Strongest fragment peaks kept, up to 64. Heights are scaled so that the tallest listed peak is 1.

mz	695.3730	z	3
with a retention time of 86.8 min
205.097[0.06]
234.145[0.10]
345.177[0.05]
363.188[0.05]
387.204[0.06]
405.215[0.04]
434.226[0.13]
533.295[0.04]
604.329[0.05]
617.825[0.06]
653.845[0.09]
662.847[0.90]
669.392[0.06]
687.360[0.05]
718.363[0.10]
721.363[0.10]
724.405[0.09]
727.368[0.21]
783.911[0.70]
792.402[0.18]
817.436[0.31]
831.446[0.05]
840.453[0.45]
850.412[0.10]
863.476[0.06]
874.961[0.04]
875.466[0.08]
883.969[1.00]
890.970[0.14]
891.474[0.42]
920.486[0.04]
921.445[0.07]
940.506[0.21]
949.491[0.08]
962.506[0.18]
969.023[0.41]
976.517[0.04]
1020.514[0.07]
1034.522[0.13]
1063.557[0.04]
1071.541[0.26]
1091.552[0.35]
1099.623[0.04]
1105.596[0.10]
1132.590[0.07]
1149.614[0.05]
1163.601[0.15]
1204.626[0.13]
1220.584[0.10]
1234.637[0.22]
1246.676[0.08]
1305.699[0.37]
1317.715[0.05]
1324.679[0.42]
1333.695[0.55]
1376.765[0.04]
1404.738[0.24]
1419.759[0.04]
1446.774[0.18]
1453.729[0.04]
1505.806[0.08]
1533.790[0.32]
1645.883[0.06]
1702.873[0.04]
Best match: FGLSLLEPRPSGPEAVAESK (0.99)
Modified residues: none
Elemental formula: C93H150N24O30
Calculated monoisotopic mass: 2083.0950 Da
Intensity explained: 52%
Bonds covered: 13 of 19
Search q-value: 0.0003
Source protein: Periaxin (Prx, O55103)
Residues: 396-415
What each peak is:
ion	m/z
y17++	883.969
y13++	662.847
y15++	783.911
y16++	840.453
y13	1324.679
y19++	969.023
b16-NH3++	817.436
y11	1071.541
y14++	727.368
y18++	940.506
y4	434.226
y14-H2O++	718.363
y2	234.145
y13-H2O++	653.845
b4-H2O	387.204
b2	205.097
y3-H2O	345.177
y16-H2O++	831.446
y6	604.329
y3	363.188
y5	533.295
y14	1453.729
b4	405.215
y17-H2O++	874.961

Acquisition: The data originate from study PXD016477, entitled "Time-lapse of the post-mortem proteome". Sample source (organism): Mus musculus. Experimental condition: strain: CBB6F1; material: mandible (dentary); genotype: wild type; treatment: post-mortem at 21 °C; time: 24 h post-mortem. Peptides were produced with trypsin as the protease. Acquisition instrument: Q Exactive.